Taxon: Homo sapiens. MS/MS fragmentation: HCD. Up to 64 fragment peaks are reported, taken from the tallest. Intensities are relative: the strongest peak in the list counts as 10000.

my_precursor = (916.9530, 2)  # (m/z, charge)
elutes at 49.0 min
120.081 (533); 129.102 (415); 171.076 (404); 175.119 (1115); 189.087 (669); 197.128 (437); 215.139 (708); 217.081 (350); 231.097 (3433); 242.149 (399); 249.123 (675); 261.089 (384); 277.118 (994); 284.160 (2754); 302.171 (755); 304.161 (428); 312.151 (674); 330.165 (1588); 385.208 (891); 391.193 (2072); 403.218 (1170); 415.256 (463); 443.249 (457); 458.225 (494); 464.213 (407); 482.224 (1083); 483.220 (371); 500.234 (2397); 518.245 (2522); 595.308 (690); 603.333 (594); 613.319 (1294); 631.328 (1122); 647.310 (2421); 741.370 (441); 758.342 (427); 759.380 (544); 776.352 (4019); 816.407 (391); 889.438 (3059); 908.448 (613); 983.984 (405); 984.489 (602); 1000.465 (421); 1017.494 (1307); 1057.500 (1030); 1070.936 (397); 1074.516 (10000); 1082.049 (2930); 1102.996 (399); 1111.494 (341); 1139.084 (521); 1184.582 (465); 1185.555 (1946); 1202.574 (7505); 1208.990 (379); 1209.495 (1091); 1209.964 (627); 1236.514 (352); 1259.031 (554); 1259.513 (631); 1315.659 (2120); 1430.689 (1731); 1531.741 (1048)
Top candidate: STLTDIQGQIEQQSER
ID confidence: 99%
Chemical formula: C74H125N23O31 | Intensity explained: 74% | Backbone bonds with an ion: 13 of 15 | Taxon: Homo sapiens | Order not shown by the fragments: S1-T2
Interpreted peaks: y9 1074.516; y10 1202.574; y6 776.352; y7 889.438; b3-H2O 284.160; b5 518.245; y5 647.310; b5-H2O 500.234; y11 1315.659; y3 391.193; y10-NH3 1185.555; y12 1430.689; internal-LTD 330.165; y8 1017.494; b6-H2O 613.319; b4 403.218; b6 631.328; y1 175.119; y13 1531.741; b4-H2O 385.208; b3 302.171; internal-TL 215.139; b2 189.087; a6 603.333; b7 759.380; internal-TDIQ 458.225; internal-LTDI 443.249; b7-H2O 741.370; internal-TL-H2O 197.128; y2 304.161; y6-H2O 758.342; y8-NH3 1000.465; b2-H2O 171.076; internal-IQ 242.149; b8 816.407; internal-TD 217.081